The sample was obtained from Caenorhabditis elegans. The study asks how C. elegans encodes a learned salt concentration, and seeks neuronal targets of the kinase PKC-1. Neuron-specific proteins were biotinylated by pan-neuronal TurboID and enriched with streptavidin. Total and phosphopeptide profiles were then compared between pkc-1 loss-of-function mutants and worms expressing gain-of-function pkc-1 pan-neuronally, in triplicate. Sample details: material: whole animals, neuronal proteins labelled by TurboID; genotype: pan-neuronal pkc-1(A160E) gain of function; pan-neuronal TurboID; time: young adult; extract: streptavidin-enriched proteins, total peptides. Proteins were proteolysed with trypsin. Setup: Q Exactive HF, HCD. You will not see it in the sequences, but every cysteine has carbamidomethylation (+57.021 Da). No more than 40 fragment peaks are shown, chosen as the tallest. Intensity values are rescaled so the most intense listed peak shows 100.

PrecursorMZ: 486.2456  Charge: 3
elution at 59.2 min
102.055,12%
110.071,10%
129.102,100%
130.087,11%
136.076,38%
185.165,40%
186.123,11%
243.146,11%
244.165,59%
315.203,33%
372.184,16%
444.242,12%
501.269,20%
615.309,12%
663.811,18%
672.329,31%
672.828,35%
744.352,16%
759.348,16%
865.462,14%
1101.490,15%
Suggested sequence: IGGKEEVNEGEAPK
Probability correct: 99%
Modified residues: none
Monoisotopic mass: 1455.7205 Da
Mass error: -3.8 ppm
Intensity explained: 75%
Cleavages seen: 8 of 13
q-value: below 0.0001
Protein's organism: Caenorhabditis elegans
Order taken from the database: E5-V7, N8-E9, P13-K14
What each peak is:
E immonium 102.055
y1-H2O 129.102
y1-NH3 130.087
GK internal 186.123
GGK internal 243.146
y2 244.165
y3 315.203
y4 444.242
y5 501.269
y11^2 615.309
y13-NH3^2 663.811
y13^2 672.329
y13^2+i 672.828
y7 744.352
y10 1101.490